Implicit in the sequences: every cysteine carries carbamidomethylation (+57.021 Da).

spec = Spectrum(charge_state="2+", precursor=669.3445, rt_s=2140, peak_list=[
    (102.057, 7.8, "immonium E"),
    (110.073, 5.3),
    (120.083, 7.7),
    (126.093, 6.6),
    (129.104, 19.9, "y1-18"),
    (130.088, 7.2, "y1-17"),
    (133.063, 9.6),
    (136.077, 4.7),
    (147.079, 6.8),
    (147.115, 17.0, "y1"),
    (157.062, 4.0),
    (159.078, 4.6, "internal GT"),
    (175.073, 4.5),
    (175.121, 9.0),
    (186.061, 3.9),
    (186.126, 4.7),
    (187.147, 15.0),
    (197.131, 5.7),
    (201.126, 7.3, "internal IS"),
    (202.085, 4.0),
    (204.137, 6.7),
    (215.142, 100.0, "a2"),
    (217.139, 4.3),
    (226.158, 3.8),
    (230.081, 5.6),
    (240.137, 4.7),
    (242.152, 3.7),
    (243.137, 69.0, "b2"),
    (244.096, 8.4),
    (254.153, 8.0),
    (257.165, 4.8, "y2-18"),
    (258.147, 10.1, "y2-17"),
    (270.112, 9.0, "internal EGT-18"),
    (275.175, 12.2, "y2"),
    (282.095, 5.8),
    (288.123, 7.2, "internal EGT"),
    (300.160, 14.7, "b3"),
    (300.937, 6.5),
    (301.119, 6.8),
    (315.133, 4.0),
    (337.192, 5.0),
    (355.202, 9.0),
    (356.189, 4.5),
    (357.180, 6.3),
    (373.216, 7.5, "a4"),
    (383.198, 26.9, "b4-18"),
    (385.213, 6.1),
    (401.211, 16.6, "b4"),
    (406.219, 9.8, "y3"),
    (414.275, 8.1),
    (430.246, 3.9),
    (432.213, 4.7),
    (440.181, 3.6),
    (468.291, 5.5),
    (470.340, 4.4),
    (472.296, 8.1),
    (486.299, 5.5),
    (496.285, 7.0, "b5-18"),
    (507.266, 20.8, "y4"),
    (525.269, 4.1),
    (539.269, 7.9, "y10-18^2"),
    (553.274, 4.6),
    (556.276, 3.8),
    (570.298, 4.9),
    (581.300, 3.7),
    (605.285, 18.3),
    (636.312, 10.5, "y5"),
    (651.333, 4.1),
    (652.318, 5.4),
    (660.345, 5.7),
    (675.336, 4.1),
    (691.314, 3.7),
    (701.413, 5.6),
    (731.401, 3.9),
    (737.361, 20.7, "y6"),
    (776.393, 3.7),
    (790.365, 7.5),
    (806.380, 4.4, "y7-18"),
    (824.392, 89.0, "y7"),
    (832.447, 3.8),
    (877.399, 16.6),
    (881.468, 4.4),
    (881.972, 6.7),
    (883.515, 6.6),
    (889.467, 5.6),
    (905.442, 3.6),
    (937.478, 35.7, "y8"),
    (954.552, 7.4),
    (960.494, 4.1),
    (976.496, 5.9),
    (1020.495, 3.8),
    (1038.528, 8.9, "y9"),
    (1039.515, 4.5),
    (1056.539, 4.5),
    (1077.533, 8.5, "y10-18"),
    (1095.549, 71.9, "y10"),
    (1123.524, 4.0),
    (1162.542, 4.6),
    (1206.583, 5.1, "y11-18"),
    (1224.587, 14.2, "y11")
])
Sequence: LEGTISTETMQK
Match confidence: 99%
Mods: none
Monoisotopic mass: 1336.6544 Da
Explained intensity: 62%
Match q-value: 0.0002
Source protein: Osmoprotectant ABC transporter substrate-binding protein (RAK27_17100, A0AAW9JYI0)
Protein's organism: Carnobacterium maltaromaticum
Order not fixed by the main ion series: none

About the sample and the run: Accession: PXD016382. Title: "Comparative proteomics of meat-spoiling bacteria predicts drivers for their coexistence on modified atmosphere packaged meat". The sample: material: bacterial cells; medium: meat simulation medium; time: exponential growth phase. Proteins were cut into peptides with trypsin. The mass spectrometer used was Q Exactive HF-X, with HCD as the fragmentation method.